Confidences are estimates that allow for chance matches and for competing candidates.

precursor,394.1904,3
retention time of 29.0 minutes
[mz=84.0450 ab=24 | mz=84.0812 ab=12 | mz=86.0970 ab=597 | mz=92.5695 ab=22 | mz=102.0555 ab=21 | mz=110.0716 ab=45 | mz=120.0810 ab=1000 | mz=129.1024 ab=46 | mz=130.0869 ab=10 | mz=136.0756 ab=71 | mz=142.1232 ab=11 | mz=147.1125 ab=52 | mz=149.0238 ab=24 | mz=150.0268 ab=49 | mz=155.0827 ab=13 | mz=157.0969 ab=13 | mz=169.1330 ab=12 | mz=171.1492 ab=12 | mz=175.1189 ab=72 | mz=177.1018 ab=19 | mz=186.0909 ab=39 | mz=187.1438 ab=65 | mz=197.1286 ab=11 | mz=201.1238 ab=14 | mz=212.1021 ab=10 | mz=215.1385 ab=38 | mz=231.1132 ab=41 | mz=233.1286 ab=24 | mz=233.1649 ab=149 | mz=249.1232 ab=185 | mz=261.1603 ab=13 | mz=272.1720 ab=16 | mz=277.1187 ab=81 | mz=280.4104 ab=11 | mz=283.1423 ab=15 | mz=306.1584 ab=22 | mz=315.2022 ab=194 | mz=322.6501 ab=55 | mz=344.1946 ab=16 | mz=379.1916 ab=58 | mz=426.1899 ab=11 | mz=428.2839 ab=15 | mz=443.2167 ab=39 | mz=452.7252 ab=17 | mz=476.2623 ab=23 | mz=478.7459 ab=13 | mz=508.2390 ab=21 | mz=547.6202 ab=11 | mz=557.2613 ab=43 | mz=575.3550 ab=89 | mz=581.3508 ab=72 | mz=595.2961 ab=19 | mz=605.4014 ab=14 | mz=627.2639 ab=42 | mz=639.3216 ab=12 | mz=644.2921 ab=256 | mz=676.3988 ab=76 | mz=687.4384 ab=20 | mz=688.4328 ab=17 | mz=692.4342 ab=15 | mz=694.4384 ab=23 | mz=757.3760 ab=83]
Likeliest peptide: FEFLSNHMR
Conf.: 0.99
Other contenders: none in contention
Modified residues: none
Mass error: -0.1 ppm
Share of listed intensity explained: 69%
Organism: Homo sapiens
Residues whose order the peaks leave open: F1-E2
Assignments: imm E-H2O at 84.0450 | imm L/I at 86.0970 | imm E at 102.0555 | imm H at 110.0716 | imm F at 120.0810 | y1 at 175.1189 | int LS at 201.1238 | int FL-CO at 233.1649 | a2 at 249.1232 | int FL at 261.1603 | b2 at 277.1187 | y2 at 306.1584 | y5^2+ at 322.6501 | y6^2+ at 379.1916 | y3-NH3 at 426.1899 | y3 at 443.2167 | y7^2+ at 452.7252 | y8-H2O^2+ at 508.2390 | y4 at 557.2613 | y5-NH3 at 627.2639 | y5 at 644.2921 | y6 at 757.3760

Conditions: The analysed material came from Homo sapiens. Experimental condition: run type: fraction series; strain: Hep3B; material: cells; health: hepatocellular carcinoma; method: Q Exactive, data-dependent LC-MS/MS; fraction: fraction 14. Dissociation method: HCD.